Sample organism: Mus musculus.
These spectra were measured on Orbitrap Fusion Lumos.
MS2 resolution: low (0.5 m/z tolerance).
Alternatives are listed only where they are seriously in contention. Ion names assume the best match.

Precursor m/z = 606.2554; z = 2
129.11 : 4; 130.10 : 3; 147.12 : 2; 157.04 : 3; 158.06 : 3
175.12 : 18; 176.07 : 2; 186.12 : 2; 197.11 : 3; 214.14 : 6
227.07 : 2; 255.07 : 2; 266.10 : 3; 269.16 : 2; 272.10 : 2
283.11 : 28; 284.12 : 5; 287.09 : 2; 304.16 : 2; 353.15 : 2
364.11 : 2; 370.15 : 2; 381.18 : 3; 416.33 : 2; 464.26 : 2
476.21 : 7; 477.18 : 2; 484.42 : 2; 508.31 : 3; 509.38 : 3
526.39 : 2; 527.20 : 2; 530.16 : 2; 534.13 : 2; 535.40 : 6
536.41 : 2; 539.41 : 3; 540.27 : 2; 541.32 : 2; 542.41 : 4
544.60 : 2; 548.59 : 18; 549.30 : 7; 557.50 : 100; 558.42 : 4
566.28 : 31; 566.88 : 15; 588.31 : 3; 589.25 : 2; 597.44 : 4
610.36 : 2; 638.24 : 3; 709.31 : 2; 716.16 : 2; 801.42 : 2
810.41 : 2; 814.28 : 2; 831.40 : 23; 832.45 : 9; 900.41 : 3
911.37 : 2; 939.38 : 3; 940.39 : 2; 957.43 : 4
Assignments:
ion	m/z
y(1) +R	175.12
y(2) +E	304.16
y(4) +AT	476.21
y(7) +PEE	831.40
b(2) +RG	214.14
b(3) +S(ph)	381.18
y(1)-H2O	157.04
y(1)-NH3	158.06
y(5)-NH3	588.31
y(8)-H3PO4	900.41
y(9)-H3PO4	957.43
b(2)-NH3	197.11
b(3)-H3PO4	283.11
b(6)-H3PO4	638.24
b(7)-H3PO4	709.31
b(8)-H3PO4	810.41
b(9)-H3PO4	939.38
a(1)	129.11
a(2)	186.12
p-H3PO4 2+	557.50
p-H2O 2+	597.44
y(4) M+1	477.18
y(7) M+1	832.45
b(9)-H3PO4 M+1	940.39
Best candidate: RGS(ph)PEEATER
Conf.: 99%
PTMs: phosphorylation on S3; Calculated monoisotopic mass: 1210.4979 Da; Mass error: -1.4 ppm; Explained intensity: 61%; Backbone bonds with an ion: 5 of 9; Source protein: Voltage-dependent N-type calcium channel subunit alpha-1B (Cacna1b, O55017); Observed mass: 1210.496 Da